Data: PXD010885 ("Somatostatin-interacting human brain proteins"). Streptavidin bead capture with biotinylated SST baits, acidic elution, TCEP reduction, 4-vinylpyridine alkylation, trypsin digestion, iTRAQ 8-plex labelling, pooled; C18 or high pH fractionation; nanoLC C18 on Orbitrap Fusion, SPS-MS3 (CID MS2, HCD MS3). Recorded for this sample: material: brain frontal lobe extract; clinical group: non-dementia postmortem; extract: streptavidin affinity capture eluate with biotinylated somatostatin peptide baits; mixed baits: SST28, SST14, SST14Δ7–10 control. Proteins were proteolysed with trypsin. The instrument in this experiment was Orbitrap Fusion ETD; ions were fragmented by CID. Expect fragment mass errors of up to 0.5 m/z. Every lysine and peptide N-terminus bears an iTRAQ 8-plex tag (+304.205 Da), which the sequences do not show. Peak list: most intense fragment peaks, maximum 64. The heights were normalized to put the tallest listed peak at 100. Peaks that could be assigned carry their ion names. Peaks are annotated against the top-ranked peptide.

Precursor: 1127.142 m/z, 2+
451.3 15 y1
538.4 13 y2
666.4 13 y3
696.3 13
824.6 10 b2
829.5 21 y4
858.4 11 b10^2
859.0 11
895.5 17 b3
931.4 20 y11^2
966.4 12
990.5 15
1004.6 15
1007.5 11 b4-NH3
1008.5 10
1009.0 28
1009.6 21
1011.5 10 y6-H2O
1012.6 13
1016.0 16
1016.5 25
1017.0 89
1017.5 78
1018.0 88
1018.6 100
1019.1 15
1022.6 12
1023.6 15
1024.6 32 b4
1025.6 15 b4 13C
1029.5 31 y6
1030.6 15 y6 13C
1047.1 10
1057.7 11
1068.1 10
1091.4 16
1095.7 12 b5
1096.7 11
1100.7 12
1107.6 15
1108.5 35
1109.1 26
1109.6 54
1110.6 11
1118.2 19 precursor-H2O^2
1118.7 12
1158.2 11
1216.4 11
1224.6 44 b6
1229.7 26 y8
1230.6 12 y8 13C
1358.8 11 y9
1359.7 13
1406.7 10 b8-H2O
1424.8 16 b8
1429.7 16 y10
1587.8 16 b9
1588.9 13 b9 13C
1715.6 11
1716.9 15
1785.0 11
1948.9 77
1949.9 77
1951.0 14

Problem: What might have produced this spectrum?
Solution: SKAEAESLYQSK 99%

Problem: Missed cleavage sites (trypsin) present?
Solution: Total missed: 1 (after K2).

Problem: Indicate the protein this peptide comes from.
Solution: Keratin, type II cytoskeletal 1 (KRT1, P04264), residues 365 to 376.

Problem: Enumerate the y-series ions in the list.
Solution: y1, y2, y3, y4, y6, y8, y9, y10 and y11.